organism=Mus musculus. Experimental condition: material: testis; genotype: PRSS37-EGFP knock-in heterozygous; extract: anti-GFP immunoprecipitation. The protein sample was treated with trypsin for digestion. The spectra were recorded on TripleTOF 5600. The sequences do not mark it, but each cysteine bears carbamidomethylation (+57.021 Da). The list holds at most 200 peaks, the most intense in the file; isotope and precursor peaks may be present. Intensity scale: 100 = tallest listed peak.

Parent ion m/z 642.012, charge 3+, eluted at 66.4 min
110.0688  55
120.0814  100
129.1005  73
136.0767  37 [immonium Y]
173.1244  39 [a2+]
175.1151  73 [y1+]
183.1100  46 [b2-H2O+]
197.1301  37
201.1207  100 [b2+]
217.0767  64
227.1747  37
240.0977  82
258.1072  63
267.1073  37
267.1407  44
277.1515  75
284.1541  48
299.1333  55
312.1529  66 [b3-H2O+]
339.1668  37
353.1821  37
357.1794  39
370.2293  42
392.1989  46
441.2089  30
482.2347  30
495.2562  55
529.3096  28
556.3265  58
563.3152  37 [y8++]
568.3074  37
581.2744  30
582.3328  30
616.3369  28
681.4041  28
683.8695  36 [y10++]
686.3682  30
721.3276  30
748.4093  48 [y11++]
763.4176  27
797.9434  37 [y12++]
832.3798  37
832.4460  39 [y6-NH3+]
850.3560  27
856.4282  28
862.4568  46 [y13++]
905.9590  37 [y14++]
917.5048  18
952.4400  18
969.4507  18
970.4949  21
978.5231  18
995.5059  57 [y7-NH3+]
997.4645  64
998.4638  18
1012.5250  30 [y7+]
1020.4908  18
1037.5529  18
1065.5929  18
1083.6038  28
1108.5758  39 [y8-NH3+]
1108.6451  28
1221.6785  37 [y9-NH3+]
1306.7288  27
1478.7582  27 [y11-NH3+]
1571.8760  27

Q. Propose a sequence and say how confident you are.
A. LSEVEQLLYYLQNRR [0.99]

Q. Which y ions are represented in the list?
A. y1, y7, y8, y10, y11, y12, y13 and y14.

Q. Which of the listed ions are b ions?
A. b2.

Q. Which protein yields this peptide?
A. Kinesin-associated protein 3 (Kifap3, P70188), residues 86 to 100.

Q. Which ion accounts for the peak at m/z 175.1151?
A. The peak at m/z 175.1151 belongs to y1+, i.e. the last residue (R), charge 1+.